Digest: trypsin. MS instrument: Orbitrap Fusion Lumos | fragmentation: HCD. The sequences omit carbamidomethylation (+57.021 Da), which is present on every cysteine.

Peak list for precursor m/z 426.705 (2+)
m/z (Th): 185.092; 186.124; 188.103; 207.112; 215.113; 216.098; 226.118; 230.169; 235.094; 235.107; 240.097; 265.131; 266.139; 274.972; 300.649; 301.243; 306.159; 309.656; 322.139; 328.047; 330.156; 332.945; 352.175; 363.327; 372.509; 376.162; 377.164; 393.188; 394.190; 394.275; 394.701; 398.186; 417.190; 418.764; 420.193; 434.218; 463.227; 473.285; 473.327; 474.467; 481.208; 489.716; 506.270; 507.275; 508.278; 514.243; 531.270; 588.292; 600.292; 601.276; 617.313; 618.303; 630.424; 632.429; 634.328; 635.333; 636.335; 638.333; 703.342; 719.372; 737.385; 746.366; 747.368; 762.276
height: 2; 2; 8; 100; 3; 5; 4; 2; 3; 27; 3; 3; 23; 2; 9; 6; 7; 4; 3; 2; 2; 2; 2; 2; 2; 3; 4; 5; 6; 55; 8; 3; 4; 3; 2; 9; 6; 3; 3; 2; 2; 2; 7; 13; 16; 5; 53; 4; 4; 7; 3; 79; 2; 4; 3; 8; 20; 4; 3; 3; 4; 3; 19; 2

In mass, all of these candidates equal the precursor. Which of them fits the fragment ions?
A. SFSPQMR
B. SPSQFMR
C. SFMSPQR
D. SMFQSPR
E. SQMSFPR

Select A (SFSPQMR). Matching b and y ions: 8 for A, 2 for B, 3 for C, 1 for D and 2 for E.

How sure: 95%
Peak labels:
mz,ion
306.159,y_2
434.218,y_3
531.270,y_4
266.139,y_4²⁺
618.303,y_5
309.656,y_5²⁺
235.107,b_2
322.139,b_3
417.190,y_3-NH3
514.243,y_4-NH3
600.292,y_5-H2O
601.276,y_5-NH3
300.649,y_5-H2O²⁺
207.112,a_2
185.092,internal SP
226.118,internal PQ